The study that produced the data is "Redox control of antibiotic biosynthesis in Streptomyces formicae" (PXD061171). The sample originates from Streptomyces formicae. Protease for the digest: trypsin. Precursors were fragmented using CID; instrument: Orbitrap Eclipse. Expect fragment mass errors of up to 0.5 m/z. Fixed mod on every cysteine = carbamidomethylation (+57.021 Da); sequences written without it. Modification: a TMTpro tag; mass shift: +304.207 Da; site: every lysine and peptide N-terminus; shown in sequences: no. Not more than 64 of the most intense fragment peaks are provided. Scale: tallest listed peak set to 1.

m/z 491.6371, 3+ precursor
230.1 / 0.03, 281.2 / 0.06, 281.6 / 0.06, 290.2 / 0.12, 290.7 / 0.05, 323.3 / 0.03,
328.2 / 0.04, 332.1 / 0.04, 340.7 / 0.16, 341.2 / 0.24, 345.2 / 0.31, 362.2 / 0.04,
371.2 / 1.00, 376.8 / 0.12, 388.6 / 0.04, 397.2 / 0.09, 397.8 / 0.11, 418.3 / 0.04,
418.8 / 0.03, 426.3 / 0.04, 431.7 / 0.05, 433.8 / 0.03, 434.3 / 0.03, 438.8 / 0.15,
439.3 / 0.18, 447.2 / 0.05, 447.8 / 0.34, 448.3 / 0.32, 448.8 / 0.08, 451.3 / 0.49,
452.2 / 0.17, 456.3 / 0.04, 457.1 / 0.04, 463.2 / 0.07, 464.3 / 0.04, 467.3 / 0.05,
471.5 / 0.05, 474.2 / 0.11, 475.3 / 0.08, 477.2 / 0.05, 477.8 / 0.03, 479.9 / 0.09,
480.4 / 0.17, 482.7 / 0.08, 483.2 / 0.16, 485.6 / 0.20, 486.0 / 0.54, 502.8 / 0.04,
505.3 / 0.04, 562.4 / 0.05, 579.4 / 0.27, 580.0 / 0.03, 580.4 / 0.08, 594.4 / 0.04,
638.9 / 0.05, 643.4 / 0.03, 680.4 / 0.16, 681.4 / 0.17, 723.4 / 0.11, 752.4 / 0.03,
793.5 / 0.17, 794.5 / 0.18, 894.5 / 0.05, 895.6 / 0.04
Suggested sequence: VFELTQK
Confidence in the match: 90%
Formula: C56[13C]14H115N11[15N]4O18 | Precursor mass error: -0.1 ppm | Share of listed intensity explained: 36% | Cleavages seen: 2 of 6 | Taxon: Streptomyces formicae | Precursor neutral mass: 1471.889 Da | Residues the ladder does not order: V1-T5
Peak identities:
230.1 / 0.03 = ?, 281.2 / 0.06 = ?, 281.6 / 0.06 = ?, 290.2 / 0.12 = y2++, 290.7 / 0.05 = ?, 323.3 / 0.03 = ?,
328.2 / 0.04 = ?, 332.1 / 0.04 = ?, 340.7 / 0.16 = y3++ or b3++, 341.2 / 0.24 = ?, 345.2 / 0.31 = ?, 362.2 / 0.04 = ?,
371.2 / 1.00 = ?, 376.8 / 0.12 = ?, 388.6 / 0.04 = ?, 397.2 / 0.09 = y4++ or b4++, 397.8 / 0.11 = ?, 418.3 / 0.04 = ?,
418.8 / 0.03 = ?, 426.3 / 0.04 = ?, 431.7 / 0.05 = ?, 433.8 / 0.03 = ?, 434.3 / 0.03 = y1-NH3, 438.8 / 0.15 = b5-H2O++,
439.3 / 0.18 = ?, 447.2 / 0.05 = ?, 447.8 / 0.34 = b5++, 448.3 / 0.32 = ?, 448.8 / 0.08 = ?, 451.3 / 0.49 = y1,
452.2 / 0.17 = y1 M+1, 456.3 / 0.04 = ?, 457.1 / 0.04 = ?, 463.2 / 0.07 = ?, 464.3 / 0.04 = ?, 467.3 / 0.05 = ?,
471.5 / 0.05 = ?, 474.2 / 0.11 = ?, 475.3 / 0.08 = ?, 477.2 / 0.05 = ?, 477.8 / 0.03 = ?, 479.9 / 0.09 = ?,
480.4 / 0.17 = ?, 482.7 / 0.08 = ?, 483.2 / 0.16 = ?, 485.6 / 0.20 = ?, 486.0 / 0.54 = prec-H2O+++, 502.8 / 0.04 = ?,
505.3 / 0.04 = ?, 562.4 / 0.05 = y2-NH3, 579.4 / 0.27 = y2, 580.0 / 0.03 = ?, 580.4 / 0.08 = ?, 594.4 / 0.04 = ?,
638.9 / 0.05 = ?, 643.4 / 0.03 = ?, 680.4 / 0.16 = y3 or b3, 681.4 / 0.17 = ?, 723.4 / 0.11 = ?, 752.4 / 0.03 = ?,
793.5 / 0.17 = y4 or b4, 794.5 / 0.18 = ?, 894.5 / 0.05 = b5, 895.6 / 0.04 = b5 M+1